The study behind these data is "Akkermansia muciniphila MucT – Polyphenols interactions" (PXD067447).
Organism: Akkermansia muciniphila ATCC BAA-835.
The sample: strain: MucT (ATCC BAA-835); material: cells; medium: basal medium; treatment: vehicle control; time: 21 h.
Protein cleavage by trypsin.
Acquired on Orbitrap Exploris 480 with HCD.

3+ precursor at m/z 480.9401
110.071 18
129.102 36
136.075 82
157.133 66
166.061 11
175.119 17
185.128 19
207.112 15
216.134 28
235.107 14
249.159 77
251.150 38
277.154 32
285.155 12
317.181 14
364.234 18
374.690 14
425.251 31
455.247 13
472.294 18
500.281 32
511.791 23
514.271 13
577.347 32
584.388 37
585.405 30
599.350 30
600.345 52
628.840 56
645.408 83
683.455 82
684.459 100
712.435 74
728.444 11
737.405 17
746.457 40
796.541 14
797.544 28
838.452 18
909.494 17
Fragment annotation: 175.119 y1 +R, 600.345 y5, 737.405 y6 +H, 838.452 y7 +T, 909.494 y8 +A, 455.247 y8^2, 511.791 y9^2 +L, 628.840 y11^2 +SF, 185.128 b2 +AI, 157.133 a2, 110.071 imm H
Proposed sequence: AISFLATHPEAKR - highly likely
PTMs: none
Molecular formula: C65H105N19O18
Calculated mass: 1439.7885 Da
Precursor error: +6.9 ppm
Explained intensity: 23%
Source protein: PDZ/DHR/GLGF domain protein (Amuc_0461, B2UNI7)
Protein positions: 193-205
Observed mass: 1439.798 Da
Stretches of unproven order: A1-I2, S3-F4, P9-K12
Probably mixed in: LHLVPVER, 2+, precursor 481.79. Ions: 251.150 b2, 364.234 b3, 500.281 y4, 599.350 y5, 712.435 y6